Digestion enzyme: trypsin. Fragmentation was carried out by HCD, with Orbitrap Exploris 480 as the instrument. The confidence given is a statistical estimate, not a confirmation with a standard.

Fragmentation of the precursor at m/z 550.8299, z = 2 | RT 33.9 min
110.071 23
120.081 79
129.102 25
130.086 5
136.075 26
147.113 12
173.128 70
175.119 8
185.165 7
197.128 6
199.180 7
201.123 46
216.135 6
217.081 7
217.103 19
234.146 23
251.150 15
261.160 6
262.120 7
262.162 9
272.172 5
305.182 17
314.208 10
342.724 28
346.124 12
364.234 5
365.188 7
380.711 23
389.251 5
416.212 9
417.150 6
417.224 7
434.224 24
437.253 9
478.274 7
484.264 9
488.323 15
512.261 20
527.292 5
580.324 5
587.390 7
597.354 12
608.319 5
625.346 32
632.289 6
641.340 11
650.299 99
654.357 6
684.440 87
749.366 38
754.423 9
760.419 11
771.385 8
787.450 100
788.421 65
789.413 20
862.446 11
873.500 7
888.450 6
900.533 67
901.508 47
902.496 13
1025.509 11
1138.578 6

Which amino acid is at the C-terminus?
It is arginine (R).

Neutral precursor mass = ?
That works out to 1099.645 Da: (m/z − 1.00728) × 2.

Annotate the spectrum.
- y1, 175.12
- y3, 389.25
- y4, 488.32
- y5, 587.39
- y6, 684.44
- y6²⁺, 342.72
- y7, 787.45
- y8, 900.53
- b2, 201.12
- b3, 314.21
- a2, 173.13

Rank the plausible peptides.
SLICPVVLTR
Conf.: near certain, 99%
Likely co-fragmented peptide: FNLHLYLVTDEASK (3+, m/z 550.62): y1 147.11, y2 234.15, b2 262.12, y3 305.18, y4 434.22, b4 512.26, b5 625.35, y6 650.30, y7 749.37, y8 862.45, y9 1025.51